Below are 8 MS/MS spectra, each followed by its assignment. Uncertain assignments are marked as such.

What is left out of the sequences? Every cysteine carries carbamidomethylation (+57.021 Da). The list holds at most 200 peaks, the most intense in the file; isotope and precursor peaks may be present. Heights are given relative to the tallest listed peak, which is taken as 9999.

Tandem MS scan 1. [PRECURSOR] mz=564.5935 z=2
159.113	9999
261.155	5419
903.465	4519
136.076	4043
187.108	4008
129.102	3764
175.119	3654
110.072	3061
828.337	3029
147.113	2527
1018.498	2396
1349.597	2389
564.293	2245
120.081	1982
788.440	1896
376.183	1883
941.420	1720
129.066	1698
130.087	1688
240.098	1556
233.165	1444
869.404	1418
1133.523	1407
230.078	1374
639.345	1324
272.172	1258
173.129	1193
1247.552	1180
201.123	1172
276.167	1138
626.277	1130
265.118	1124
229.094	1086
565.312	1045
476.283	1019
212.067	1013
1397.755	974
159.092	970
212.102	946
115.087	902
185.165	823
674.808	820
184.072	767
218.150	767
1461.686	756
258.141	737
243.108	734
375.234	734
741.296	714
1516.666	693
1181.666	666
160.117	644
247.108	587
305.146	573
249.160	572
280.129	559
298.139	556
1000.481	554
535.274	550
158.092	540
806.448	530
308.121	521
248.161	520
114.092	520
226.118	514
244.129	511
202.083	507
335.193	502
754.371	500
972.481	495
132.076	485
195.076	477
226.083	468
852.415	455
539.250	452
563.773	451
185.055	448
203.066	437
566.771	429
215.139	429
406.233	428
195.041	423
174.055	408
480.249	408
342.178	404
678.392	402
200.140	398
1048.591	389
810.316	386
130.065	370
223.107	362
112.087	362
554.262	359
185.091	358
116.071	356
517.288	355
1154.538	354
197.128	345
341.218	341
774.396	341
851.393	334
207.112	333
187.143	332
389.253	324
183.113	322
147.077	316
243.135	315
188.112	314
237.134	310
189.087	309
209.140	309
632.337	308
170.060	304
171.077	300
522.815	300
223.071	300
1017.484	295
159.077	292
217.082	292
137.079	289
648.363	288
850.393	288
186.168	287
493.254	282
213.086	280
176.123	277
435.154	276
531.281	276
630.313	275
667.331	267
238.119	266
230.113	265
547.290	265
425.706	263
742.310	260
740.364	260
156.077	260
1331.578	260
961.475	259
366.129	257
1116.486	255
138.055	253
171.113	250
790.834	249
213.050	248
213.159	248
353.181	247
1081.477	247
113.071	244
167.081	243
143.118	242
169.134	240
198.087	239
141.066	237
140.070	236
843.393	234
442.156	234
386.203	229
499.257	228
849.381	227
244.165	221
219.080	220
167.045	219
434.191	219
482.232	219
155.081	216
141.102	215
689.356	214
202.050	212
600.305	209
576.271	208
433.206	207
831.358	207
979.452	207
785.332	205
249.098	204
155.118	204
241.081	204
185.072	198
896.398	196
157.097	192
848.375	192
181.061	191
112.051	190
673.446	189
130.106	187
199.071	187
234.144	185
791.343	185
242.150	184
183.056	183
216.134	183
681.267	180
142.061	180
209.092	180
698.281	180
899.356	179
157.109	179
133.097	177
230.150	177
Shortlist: unknown

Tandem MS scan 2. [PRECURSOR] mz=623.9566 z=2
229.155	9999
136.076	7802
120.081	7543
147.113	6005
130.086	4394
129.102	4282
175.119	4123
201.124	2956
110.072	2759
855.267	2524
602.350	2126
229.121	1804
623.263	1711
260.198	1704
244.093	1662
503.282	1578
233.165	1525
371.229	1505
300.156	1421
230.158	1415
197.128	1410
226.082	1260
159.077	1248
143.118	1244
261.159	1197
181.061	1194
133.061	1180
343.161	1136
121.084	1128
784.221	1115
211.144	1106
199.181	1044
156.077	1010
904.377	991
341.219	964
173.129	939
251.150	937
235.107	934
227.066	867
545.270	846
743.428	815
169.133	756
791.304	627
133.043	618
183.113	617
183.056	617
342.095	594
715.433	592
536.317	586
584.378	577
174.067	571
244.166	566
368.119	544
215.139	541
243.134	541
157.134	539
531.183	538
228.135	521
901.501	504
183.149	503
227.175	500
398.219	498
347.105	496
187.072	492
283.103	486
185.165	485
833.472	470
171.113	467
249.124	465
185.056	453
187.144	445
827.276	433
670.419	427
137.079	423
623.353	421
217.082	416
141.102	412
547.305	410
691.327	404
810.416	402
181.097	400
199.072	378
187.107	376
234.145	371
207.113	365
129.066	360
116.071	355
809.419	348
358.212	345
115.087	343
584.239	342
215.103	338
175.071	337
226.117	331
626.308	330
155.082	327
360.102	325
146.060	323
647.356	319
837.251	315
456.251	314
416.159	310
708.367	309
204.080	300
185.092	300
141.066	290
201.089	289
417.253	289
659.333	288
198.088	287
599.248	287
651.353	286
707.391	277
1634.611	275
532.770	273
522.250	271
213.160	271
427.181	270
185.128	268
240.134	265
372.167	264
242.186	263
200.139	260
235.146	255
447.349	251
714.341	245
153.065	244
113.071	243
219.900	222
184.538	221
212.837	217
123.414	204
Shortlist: unassigned

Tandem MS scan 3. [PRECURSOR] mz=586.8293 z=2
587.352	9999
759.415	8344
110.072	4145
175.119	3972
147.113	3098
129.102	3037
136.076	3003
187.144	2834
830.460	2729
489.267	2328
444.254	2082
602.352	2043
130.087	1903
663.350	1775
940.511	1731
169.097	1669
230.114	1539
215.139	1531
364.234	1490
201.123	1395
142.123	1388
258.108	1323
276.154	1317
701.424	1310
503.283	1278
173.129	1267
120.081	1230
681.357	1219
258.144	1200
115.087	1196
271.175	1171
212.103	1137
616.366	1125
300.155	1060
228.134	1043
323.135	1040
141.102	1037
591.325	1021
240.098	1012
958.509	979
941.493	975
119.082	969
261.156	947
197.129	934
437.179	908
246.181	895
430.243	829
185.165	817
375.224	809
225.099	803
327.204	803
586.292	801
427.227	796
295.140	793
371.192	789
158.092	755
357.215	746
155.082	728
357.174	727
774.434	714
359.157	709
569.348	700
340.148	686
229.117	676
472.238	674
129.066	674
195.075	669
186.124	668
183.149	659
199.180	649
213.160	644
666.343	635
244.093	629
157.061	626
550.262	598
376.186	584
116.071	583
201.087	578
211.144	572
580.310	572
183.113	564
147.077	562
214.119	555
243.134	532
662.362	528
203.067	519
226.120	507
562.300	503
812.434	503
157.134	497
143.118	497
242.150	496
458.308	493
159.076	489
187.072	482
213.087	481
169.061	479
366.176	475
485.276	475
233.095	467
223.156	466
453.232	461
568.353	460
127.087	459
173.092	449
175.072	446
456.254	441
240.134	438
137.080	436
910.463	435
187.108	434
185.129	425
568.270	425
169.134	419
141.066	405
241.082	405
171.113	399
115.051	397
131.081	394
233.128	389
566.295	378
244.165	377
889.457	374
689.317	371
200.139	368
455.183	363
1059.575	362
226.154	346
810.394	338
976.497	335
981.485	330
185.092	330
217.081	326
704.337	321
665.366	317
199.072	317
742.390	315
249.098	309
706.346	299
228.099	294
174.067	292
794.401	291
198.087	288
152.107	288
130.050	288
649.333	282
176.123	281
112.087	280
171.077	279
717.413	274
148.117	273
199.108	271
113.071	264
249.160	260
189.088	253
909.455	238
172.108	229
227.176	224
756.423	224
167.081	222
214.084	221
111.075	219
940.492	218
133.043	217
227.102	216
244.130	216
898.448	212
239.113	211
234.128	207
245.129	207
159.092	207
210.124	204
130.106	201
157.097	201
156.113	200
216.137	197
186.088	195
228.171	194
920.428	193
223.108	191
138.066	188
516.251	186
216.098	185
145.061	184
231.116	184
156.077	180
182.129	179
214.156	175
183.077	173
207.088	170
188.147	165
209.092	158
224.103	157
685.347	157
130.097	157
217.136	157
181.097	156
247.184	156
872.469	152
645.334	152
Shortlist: {"ITQEVINVEK": "90%", "TIQEVLINDK": "10%"}
Different peptides fit this precursor.
Molecular formula: C51H89N13O18; Bond coverage: 9 of 9; Stretches of unproven order: none
Annotation (top candidate): y1 +K (147.113); y2 +E (276.154); y3 +V (375.224); y4 +N (489.267); y5 +I (602.352); y6 +V (701.424); y7 +E (830.460); y9 +TQ (1059.575); b2 +IT (215.139); b4 +QE (472.238); y1-H2O (129.102); y1-NH3 (130.087); y2-H2O (258.144); y3-H2O (357.215); y8-H2O (940.511); y8-NH3 (941.493); b2-H2O (197.129); a2 (187.144); int(VIN) (327.204); int(QEV) (357.174); int(TQE) (359.157); y1 M+1 (148.117); a2 M+1 (188.147)

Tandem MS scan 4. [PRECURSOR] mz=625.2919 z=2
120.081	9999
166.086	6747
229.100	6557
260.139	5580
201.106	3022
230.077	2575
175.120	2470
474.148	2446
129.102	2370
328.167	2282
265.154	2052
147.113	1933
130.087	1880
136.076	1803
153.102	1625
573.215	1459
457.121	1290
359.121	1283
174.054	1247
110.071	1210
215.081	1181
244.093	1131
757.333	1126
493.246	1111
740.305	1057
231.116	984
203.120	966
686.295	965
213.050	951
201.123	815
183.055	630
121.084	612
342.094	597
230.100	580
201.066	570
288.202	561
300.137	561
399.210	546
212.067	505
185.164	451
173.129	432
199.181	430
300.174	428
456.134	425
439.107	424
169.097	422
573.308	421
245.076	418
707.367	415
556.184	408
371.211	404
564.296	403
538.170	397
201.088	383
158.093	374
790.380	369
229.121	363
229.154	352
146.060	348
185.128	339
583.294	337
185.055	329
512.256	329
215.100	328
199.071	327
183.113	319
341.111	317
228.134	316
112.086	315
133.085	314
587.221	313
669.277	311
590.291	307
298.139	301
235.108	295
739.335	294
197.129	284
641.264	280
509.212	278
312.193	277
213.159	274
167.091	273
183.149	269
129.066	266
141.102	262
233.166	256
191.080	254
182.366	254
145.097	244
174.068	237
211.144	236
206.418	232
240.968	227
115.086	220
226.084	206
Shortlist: not identified

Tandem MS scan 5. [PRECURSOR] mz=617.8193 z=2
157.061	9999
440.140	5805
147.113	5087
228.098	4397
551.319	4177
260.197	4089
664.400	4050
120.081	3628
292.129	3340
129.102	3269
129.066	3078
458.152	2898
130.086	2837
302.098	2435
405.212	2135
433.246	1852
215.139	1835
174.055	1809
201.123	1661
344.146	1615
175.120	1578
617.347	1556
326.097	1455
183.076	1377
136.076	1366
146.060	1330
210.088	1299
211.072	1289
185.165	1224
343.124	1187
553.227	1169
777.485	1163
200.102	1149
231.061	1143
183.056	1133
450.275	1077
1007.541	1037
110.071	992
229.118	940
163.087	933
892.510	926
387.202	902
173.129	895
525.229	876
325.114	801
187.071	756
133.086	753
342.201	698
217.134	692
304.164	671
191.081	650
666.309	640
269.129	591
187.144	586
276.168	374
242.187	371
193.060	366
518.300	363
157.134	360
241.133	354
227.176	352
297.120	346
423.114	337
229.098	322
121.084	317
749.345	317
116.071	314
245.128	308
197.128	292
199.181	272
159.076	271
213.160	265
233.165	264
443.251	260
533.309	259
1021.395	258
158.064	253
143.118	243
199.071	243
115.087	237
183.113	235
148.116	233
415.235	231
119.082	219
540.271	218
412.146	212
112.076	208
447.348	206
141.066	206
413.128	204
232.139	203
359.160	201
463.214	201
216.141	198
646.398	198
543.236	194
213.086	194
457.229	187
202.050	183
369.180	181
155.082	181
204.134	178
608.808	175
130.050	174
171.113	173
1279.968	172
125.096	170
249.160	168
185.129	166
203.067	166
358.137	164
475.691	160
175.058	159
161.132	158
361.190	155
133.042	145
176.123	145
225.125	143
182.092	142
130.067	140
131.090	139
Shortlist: none found

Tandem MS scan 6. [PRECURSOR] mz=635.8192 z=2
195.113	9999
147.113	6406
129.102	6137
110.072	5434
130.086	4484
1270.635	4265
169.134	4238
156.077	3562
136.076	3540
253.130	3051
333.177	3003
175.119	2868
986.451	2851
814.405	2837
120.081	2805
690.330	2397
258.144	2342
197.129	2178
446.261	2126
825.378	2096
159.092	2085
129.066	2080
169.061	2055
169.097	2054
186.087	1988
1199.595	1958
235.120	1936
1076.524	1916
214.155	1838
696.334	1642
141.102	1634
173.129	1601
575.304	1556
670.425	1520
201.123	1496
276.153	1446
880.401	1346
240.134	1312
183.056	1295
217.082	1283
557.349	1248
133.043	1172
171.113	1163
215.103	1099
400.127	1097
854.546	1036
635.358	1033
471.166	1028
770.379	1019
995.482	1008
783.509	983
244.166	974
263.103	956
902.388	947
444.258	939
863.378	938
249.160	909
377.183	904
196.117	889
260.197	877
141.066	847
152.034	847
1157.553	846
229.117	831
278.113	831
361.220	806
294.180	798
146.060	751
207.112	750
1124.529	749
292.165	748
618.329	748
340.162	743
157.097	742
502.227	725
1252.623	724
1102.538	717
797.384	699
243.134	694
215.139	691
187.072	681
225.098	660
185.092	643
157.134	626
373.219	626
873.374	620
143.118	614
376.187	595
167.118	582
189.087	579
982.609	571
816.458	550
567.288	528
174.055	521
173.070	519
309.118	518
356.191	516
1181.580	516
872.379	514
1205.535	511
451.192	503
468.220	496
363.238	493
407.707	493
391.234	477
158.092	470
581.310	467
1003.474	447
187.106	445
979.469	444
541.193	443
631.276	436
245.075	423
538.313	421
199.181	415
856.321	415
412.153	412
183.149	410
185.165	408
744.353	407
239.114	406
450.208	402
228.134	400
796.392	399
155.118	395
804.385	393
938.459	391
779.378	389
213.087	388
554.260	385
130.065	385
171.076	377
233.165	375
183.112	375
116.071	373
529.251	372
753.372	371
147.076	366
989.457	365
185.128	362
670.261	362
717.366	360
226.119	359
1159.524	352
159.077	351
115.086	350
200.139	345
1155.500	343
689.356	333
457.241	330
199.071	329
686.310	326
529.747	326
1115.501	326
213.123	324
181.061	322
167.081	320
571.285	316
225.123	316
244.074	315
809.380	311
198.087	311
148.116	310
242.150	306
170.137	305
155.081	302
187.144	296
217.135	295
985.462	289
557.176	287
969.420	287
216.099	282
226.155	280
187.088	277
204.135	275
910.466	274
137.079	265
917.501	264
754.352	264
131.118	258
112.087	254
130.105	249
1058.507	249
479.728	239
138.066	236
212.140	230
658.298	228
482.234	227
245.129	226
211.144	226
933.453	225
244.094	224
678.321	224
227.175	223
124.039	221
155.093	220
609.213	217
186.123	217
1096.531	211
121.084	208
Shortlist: {"ANYFTVETTPK": "65%"}
Annotation: y1 +K (147.113); y2 +P (244.166); y4 +TT (446.261); y5 +E (575.304); y10 (1199.595); b2 +AN (186.087); b6 (696.334); b7 +E (825.378); b10 +TTP (1124.529); y1-H2O (129.102); y1-NH3 (130.086); y2-H2O (226.155); y10-H2O (1181.580); b2-NH3 (169.061); b6-H2O (678.321); a2 (158.092); a7 (797.384); a10 (1096.531); p (1270.635); F immonium (120.081); Y immonium (136.076); F immonium M+1 (121.084); y1-H2O M+1 (130.105); Y immonium M+1 (137.079); y1 M+1 (148.116)

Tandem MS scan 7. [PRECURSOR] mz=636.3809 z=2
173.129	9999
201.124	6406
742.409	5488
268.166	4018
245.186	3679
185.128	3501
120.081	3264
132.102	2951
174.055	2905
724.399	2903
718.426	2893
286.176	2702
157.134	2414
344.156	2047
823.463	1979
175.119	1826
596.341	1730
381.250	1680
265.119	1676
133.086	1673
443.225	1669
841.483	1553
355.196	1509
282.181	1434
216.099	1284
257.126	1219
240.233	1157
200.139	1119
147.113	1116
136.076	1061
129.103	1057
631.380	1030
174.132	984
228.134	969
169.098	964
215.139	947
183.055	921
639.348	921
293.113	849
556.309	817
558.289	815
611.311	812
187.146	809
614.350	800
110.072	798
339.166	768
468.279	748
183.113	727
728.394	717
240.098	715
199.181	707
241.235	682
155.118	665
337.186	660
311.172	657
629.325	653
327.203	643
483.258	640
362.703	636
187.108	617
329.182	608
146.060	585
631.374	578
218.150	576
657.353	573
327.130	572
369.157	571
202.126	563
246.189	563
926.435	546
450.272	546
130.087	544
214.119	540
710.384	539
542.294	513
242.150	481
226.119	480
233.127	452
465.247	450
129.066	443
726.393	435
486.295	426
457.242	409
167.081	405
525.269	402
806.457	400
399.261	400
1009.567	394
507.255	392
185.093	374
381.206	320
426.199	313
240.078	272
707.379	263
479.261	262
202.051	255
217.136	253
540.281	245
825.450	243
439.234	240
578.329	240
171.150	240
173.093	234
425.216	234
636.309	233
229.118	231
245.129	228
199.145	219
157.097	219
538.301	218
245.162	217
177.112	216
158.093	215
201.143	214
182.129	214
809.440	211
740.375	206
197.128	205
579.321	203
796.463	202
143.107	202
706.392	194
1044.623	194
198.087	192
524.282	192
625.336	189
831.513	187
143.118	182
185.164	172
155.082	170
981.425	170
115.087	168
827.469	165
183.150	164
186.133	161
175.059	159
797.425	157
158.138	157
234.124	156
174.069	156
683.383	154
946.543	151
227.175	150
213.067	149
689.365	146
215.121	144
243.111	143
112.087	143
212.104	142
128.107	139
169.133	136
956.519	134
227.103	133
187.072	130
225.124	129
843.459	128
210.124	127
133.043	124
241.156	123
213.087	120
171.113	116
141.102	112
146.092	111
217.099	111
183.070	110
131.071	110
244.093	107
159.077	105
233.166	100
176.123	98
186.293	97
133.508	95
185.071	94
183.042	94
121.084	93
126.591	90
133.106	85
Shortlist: {"IATLSQQVVSLL": "99%"}
Molecular formula: C57H102N14O18; Bond coverage: 9 of 11; Stretches of unproven order: I1-A2, V9-S10
Annotation: y1 +L (132.102); y2 +L (245.186); b2 +IA (185.128); b3 +T (286.176); b4 +L (399.261); b5 +S (486.295); b6 +Q (614.350); b7 +Q (742.409); b8 +V (841.483); y2-H2O (227.175); b3-H2O (268.166); b4-H2O (381.250); b5-H2O (468.279); b6-H2O (596.341); b7-H2O (724.399); b8-H2O (823.463); b10-H2O (1009.567); a2 (157.134); int(LSQ-H2O) (311.172); int(QVV) (327.203); int(LSQ) (329.182); int(SQQ) (344.156); int(SQQV) (443.225); int(LSQQ) (457.242); y1 M+1 (133.106); a2 M+1 (158.138); b2 M+1 (186.133); y2 M+1 (246.189)

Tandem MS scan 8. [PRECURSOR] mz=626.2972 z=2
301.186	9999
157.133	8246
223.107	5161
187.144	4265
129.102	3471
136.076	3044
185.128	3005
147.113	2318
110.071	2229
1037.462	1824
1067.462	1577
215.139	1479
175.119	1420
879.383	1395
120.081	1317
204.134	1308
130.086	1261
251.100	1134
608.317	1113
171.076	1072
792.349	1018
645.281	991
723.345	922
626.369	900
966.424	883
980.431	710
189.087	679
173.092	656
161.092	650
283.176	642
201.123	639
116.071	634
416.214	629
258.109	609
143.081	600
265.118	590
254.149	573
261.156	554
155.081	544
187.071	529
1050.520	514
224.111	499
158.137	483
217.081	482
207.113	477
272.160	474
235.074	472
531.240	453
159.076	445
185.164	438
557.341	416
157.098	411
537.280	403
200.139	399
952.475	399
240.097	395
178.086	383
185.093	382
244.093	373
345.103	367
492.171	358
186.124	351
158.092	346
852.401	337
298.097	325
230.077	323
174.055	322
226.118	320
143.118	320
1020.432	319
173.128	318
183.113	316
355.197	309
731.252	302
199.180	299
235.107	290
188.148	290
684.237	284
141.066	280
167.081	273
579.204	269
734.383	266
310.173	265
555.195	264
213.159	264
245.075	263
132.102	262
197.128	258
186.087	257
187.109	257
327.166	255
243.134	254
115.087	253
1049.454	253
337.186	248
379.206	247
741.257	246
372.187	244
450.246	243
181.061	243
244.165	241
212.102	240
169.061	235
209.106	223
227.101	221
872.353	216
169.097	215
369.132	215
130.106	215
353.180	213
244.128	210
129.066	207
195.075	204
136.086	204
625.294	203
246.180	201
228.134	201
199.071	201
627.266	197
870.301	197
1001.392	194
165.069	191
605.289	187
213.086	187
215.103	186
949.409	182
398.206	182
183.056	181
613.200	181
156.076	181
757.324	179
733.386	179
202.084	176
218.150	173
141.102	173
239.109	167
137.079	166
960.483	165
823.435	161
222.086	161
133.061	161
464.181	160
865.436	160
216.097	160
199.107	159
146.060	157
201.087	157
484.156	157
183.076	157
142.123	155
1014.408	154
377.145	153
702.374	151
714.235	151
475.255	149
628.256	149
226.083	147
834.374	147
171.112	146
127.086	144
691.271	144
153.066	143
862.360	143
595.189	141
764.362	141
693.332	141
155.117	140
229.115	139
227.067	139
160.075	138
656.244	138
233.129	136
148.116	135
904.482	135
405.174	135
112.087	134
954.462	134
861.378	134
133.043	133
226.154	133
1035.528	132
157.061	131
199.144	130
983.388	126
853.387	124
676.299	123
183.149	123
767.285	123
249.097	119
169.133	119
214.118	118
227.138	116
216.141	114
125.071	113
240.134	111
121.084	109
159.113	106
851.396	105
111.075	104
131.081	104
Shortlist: {"ALSTSFNDDPGK": "99%"}
Molecular formula: C53H82N14O21; Bond coverage: 10 of 11; Stretches of unproven order: A1-L2
Annotation: y1 +K (147.113); y2 +G (204.134); y3 +P (301.186); y4 +D (416.214); y5 +D (531.240); y6 +N (645.281); y7 +F (792.349); y8 +S (879.383); y9 +T (980.431); y10 +S (1067.462); b2 +AL (185.128); b3 +S (272.160); y1-H2O (129.102); y1-NH3 (130.086); y2-H2O (186.124); y2-NH3 (187.109); y3-H2O (283.176); y4-H2O (398.206); y6-NH3 (628.256); y8-H2O (861.378); y8-NH3 (862.360); y10-H2O (1049.454); b3-H2O (254.149); b4-H2O (355.197); a2 (157.133); a3 (244.165); int(PG-CO) (127.086); int(PG) (155.081); int(ST-CO) (161.092); int(ST-H2O) (171.076); int(LS-CO) (173.128); int(LS-H2O) (183.113); int(DP-CO) (185.093); int(ST) (189.087); int(LS) (201.123); int(SF-CO) (207.113); int(DP) (213.086); int(ND) (230.077); int(SF) (235.107); int(NDD) (345.103); int(FND) (377.145); int(FNDD) (492.171); F immonium (120.081); F immonium M+1 (121.084); y1-H2O M+1 (130.106); y1 M+1 (148.116); a2 M+1 (158.137)

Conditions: Species listed for the study: Spodoptera frugiperda and Trichoplusia ni. Protease for the digest: trypsin. Fragment m/z values are singly charged equivalents where a charge could be assigned, and as recorded otherwise.